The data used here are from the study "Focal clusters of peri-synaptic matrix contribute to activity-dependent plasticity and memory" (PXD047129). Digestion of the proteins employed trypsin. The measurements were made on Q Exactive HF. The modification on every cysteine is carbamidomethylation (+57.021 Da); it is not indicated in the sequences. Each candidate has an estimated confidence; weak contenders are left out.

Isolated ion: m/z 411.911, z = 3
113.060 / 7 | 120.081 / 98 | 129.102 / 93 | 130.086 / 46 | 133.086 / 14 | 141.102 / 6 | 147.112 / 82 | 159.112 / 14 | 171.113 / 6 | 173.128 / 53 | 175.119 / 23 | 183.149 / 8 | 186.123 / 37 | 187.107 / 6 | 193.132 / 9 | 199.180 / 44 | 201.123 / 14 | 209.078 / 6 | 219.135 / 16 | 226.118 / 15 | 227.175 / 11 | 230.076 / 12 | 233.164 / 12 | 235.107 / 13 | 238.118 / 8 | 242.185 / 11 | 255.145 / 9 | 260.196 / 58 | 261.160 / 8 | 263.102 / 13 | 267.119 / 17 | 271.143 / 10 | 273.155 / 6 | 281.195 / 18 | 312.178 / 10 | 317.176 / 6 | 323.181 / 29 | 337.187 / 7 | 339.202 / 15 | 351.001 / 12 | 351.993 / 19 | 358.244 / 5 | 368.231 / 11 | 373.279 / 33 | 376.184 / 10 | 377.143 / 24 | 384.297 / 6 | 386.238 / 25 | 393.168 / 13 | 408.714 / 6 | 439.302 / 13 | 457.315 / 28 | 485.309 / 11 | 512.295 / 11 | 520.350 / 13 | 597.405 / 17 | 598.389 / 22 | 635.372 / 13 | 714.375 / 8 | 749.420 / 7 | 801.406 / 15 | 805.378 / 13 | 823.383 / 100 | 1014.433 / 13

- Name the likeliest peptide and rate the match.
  {"GKISVNDFIIK": "very high"}

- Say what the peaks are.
  120.08  imm(F)
129.10  y(1)-H2O+
130.09  y(1)-NH3+
141.10  b(3)-H2O++
147.11  y(1)+
186.12  b(2)+
242.19  y(2)-H2O+
260.20  y(2)+
281.20  b(3)-H2O+
358.24  a(4)+
368.23  b(4)-H2O+
373.28  y(3)+
376.18  internal DFI
377.14  internal NDF
386.24  b(4)+
457.32  a(5)+
485.31  b(5)+
520.35  y(4)+
635.37  y(5)+
714.38  b(7)+
749.42  y(6)+